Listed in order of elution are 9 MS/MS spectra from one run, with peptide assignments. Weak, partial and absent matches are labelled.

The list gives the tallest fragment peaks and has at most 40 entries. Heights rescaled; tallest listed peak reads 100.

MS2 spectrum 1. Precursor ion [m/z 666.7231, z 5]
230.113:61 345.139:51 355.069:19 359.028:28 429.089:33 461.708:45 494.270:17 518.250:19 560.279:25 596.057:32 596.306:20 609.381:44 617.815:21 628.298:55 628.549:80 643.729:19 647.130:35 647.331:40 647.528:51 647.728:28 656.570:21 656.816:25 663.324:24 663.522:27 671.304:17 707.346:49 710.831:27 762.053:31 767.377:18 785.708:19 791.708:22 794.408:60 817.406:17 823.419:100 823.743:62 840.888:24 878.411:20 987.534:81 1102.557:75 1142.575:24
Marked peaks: 461.708 b8++, 518.250 b9++, 647.130 parent-H3PO4^5, 647.331 parent-H3PO4^5 isotope, 647.528 parent-H3PO4^5 2nd isotope, 647.728 parent-H3PO4^5 3rd isotope, 663.324 parent-NH3^5, 663.522 parent-NH3^5 isotope, 671.304 b6+, 707.346 y6+, 710.831 b14++, 767.377 b15++, 791.708 b23+++, 840.888 y15-NH3++
First choice: RPSTNDHNLGDGVGLVHSNTATEHIPS[+79.9663]PAKK - low, 55%; none of these - low, 45%

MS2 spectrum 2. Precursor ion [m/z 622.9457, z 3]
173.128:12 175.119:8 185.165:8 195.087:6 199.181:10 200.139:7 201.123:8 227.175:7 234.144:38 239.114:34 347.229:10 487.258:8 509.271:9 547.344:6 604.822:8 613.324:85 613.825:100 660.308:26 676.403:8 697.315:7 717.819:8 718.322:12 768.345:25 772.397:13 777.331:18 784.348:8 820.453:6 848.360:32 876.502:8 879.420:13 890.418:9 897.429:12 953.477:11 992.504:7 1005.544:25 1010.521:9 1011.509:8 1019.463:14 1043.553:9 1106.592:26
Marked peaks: 175.119 y1+, 660.308 y11++, 717.819 y12++, 718.322 y12++ isotope, 768.345 y13++, 848.360 y14++
First choice: GLC[+57.0215]TDYRPSPEGWGDR via the M+1 peak - high, 90%
Molecular formula: C79H116N24O27S; Calculated mass: 1864.8162 Da; Bonds covered: 5 of 15

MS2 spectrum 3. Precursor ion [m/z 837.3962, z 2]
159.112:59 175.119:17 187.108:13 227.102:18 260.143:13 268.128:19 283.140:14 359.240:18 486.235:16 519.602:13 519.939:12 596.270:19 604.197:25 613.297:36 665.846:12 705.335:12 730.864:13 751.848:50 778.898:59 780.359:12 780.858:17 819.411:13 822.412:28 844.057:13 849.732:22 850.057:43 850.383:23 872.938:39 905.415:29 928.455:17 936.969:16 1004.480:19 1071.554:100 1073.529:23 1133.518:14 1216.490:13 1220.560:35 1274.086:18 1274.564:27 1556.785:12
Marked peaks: 175.119 y1+, 283.140 internal-PGQ, 705.335 y5+, 751.848 y13++, 780.359 y14++, 780.858 y14++ isotope, 905.415 y7+, 1004.480 y8+, 1133.518 y9+, 1220.560 y10+
First choice: LGPGQSEVAEELC[+57.0215]QR via the M+1 peak - very high, 99%
Molecular formula: C68H113N21O26S; Calculated mass: 1671.7886 Da; Bonds covered: 8 of 14

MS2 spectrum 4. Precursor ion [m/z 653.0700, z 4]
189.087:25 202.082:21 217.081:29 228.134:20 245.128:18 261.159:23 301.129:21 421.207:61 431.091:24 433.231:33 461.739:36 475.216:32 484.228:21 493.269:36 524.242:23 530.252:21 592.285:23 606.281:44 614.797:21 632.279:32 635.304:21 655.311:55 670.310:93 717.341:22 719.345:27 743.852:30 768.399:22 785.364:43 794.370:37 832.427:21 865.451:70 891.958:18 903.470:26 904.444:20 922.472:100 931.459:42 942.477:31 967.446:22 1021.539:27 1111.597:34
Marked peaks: 245.128 internal-PF, 301.129 b2+, 433.231 y9++, 461.739 y10++, 475.216 b9-H2O++, 484.228 b9++, 524.242 b10-NH3++, 606.281 b11++, 655.311 y7+, 670.310 b12++, 743.852 b13++, 768.399 y8+, 785.364 b14-H2O++, 794.370 b14++, 865.451 y9+, 922.472 y10+, 967.446 b9+, 1021.539 y11+
First choice: YHGQHVTGSPFQFTVGPLGEGGAHK via the M+1 peak - high, 90%
Molecular formula: C118H170N34O34; Calculated mass: 2607.2619 Da; Bonds covered: 10 of 24

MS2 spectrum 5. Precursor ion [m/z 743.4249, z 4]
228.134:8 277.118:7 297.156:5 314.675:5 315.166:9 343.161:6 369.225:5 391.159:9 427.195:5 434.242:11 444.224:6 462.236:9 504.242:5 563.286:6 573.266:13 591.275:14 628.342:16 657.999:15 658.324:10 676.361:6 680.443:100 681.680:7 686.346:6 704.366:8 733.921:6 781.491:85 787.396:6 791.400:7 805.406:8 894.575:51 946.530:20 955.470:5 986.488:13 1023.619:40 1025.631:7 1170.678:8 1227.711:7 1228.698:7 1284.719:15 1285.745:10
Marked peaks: 228.134 internal-VQ, 277.118 internal-FE, 297.156 internal-SVQ-H2O, 315.166 internal-SVQ, 391.159 internal-GGFE, 462.236 internal-KM[+15.9949]SV, 680.443 y6+, 733.921 y14-H2O++, 781.491 y7+, 894.575 y8+, 946.530 y18-H2O++, 1023.619 y9+, 1170.678 y10+, 1227.711 y11+, 1284.719 y12+
First choice: VTLATLKM[+15.9949]SVQPTVSLGGFEITPPVVLR via the M+1 peak - high, 85%; none of these - very low, 15%
Molecular formula: C135H229N33O39S; Calculated mass: 2968.6671 Da; Bonds covered: 7 of 27

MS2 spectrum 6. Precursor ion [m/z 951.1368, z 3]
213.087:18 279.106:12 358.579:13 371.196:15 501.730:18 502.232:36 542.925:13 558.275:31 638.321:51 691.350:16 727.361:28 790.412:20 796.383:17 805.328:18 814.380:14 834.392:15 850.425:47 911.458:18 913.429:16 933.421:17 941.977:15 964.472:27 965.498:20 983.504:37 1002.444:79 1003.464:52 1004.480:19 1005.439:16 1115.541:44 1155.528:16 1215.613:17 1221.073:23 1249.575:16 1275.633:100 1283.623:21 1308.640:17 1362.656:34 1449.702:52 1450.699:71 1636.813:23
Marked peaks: 213.087 internal-PD, 638.321 y12++, 691.350 y6+, 727.361 b8+, 790.412 y7+, 796.383 b9-H2O+, 814.380 b9+, 964.472 y9+, 1002.444 b11+, 1115.541 b12+, 1275.633 y12+, 1283.623 b14-H2O+, 1362.656 y13+, 1449.702 y14+, 1450.699 y14+ isotope
First choice: APGETSAISMGIVSVSSPDVSSVSELTNK via the M+2 peak - high, 90%
Molecular formula: C119H201N31O47S; Calculated mass: 2848.4012 Da; Bonds covered: 10 of 28

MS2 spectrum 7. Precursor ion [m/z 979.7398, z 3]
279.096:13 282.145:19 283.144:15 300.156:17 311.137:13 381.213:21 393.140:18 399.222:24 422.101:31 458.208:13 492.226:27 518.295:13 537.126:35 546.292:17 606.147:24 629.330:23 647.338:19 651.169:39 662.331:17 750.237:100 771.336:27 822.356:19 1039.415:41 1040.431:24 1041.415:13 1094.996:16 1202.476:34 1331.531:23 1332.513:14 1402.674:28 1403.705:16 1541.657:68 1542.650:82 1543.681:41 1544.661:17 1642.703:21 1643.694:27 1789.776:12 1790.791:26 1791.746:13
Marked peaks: 279.096 internal-DY, 282.145 internal-PTT-H2O, 300.156 internal-PTT, 393.140 internal-YDN, 399.222 internal-VPTT, 422.101 b3+, 492.226 y4+, 537.126 b4+, 546.292 internal-PTTVF, 647.338 internal-PTTVFT, 651.169 b5+, 662.331 y6+, 750.237 b6+, 771.336 y13++, 822.356 y7+, 1039.415 y9+, 1202.476 y10+, 1331.531 y11+, 1541.657 y13+, 1542.650 y13+ isotope, 1642.703 y14+, 1643.694 y14+ isotope, 1789.776 y15+, 1790.791 y15+ isotope
First choice: C[+39.9949]DYDNVPTTVFTPLEYGC[+57.0215]C[+57.0215]GLSEEK - moderate, 70%; none of these - very low, 30%

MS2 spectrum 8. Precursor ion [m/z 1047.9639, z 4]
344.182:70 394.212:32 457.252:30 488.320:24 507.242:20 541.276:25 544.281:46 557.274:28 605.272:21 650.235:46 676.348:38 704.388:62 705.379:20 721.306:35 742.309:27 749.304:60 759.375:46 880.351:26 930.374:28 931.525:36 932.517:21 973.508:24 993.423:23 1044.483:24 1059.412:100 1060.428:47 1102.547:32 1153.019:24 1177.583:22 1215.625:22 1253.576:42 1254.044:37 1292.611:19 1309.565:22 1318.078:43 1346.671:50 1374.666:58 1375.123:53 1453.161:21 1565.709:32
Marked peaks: 344.182 y6-NH3++, 457.252 y8-H2O++, 488.320 y4+, 704.388 y6+, 721.306 b14++, 742.309 b7+, 930.374 b9+, 931.525 y8+, 1059.412 b10+, 1153.019 y19++, 1177.583 y10+, 1253.576 y21++, 1292.611 y11+, 1309.565 y22-NH3++, 1318.078 y22++, 1565.709 y27++
First choice: SRDNGPDGMEPEGVIESNWNEIVDSFDDMNLSESLLR with a sodium ion in place of a proton (+21.982 Da); the site is not settled - low, 40%; none of these - low, 60%

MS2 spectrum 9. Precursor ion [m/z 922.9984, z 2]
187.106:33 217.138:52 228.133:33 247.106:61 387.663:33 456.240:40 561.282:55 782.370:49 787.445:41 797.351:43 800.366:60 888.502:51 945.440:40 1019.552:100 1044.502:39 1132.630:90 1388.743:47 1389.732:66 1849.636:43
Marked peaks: 187.106 a2+, 456.240 b4+, 561.282 y5+, 787.445 y7+, 888.502 y8+, 1019.552 y9+, 1132.630 y10+, 1388.743 y12+
First choice: VDLQQQIMTILDELGK via the M+1 peak - high, 90%
Molecular formula: C80H138N20O27S; Calculated mass: 1842.9761 Da; Bonds covered: 6 of 15

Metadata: Source species: Cricetulus griseus. Sample details: strain: CHO-K1 (monoclonal antibody producing); material: cells; medium: SFM-II; treatment: 37 °C (no shift). For digestion, trypsin was used. Fragmentation: HCD; instrument: Orbitrap Eclipse.